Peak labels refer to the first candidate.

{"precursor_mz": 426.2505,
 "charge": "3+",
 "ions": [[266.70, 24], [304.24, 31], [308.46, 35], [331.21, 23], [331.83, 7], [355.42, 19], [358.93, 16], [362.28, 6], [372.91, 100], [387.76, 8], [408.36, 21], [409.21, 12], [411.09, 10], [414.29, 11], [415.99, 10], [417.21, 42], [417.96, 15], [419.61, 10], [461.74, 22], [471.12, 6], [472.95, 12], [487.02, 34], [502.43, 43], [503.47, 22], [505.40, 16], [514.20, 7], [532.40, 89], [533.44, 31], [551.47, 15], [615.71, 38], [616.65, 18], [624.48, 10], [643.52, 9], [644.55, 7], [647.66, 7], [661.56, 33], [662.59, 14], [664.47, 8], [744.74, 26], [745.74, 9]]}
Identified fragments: y2 (304.24), b5++ (308.46), y5++ (331.21), b3 (355.42), b6++ (372.91), y6++ (387.76), y3 (417.21), b8++ (487.02), b4 (502.43), y4 (532.40), y4 isotope (533.44), b9++ (551.47), b5 (615.71), b5 isotope (616.65), y5 (661.56), y5 isotope (662.59), b6 (744.74), b6 isotope (745.74)
Sequence: KLIFLEDLER as its M+1 isotope
Estimated probability: 90%
Could also be: RDFIEKIISR - 5%
Calculated monoisotopic mass: 1274.7234 Da
Intensity explained: 69%
Cleavages seen: 7 of 9
Neutral mass: 1275.730 Da (M+1 peak)

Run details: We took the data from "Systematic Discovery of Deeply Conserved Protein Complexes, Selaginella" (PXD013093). The origin of the sample is Selaginella moellendorffii. Conditions of this sample: run type: fraction series; material: green tissue; extract: native protein extract, size exclusion chromatography; fraction: SEC fraction 23. Digest: trypsin. Data were collected on Orbitrap Fusion Lumos. The fragment scans are low resolution (about ±0.5 m/z).